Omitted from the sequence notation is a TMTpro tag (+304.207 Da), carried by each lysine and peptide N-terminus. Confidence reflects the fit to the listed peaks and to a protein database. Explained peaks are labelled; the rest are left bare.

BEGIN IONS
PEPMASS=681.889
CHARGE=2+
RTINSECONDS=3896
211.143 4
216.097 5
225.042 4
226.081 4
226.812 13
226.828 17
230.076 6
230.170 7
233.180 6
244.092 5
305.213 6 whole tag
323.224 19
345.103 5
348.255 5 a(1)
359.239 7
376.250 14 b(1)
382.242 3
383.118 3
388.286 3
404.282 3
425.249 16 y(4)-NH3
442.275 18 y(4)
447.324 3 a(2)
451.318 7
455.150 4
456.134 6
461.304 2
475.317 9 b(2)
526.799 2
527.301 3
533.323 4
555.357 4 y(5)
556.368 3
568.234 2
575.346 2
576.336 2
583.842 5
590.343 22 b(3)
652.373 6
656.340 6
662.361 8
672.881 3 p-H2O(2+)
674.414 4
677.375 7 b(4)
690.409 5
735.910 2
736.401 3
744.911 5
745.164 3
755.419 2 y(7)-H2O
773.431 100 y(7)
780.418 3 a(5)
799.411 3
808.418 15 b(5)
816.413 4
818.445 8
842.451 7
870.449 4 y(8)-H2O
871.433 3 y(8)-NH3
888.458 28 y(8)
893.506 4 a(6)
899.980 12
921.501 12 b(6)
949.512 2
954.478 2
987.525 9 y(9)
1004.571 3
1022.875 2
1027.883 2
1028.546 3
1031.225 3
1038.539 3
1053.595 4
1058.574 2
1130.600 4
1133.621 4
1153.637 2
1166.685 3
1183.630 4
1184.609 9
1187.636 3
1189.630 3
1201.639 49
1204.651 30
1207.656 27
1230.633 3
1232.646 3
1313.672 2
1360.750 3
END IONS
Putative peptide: AVDSMIPIGR, 0.99
Calculated mass: 1361.7662 Da
Bond coverage: 6 of 9
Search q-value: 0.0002
Precursor neutral mass: 1361.763 Da
Stretches of unproven order: P7-R10

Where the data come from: The peptides come from proteins digested with trypsin. Measured on Orbitrap Fusion Lumos.